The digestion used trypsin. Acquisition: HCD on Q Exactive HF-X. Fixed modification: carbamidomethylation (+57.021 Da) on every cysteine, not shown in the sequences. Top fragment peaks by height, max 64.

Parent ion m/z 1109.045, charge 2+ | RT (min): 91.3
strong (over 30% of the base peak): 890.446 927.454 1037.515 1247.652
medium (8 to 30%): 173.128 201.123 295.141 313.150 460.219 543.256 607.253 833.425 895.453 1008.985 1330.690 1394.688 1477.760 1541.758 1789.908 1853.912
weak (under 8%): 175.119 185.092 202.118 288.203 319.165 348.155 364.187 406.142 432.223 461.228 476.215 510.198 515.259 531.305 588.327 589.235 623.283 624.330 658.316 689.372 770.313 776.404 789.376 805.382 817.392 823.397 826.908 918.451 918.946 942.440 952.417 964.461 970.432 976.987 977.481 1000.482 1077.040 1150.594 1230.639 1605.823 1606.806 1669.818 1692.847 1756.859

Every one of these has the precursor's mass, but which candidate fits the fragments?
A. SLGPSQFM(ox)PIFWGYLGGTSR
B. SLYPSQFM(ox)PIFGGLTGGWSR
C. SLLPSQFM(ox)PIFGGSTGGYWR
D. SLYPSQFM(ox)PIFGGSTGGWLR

The answer is D. Ion matches (b and y): 3 for A, 19 for B, 3 for C and 23 for D.

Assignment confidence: secure, 99%
Identified fragments:
y12 1247.652
y17 2+ 927.454
y9 890.446
y10 1037.515
y13 1394.688
internal PSQFM(ox) 607.253
internal PSQ 313.150
y14 1541.758
y18 2+ 1008.985
y17-CH4SO 2+ 895.453
y14-CH4SO 1477.760
y13-CH4SO 1330.690
internal PSQF 460.219
internal PSQ-H2O 295.141
b2 201.123
y17 1853.912
y17-CH4SO 1789.908
y8 833.425
a2 173.128
y1 175.119
y18-CH4SO 2+ 13C 977.481
precursor-CH4SO 2+ 1077.040
y17-NH3 2+ 918.946
b3 364.187
y18-CH4SO 2+ 976.987
b8 970.432
y5 588.327
y2 288.203
y11 1150.594
b7 823.397
y6 689.372
y16 1756.859
y7 776.404
y16-CH4SO 1692.847
b8-H2O 952.417
y17-H2O 2+ 918.451
internal PS 185.092
y15 1669.818
b7-H2O 805.382
y4 531.305
y12 2+ 624.330
y15-CH4SO 1605.823
internal YPSQ 476.215
b6-H2O 658.316
a8 942.440
internal SQFM(ox) 510.198
internal YPS 348.155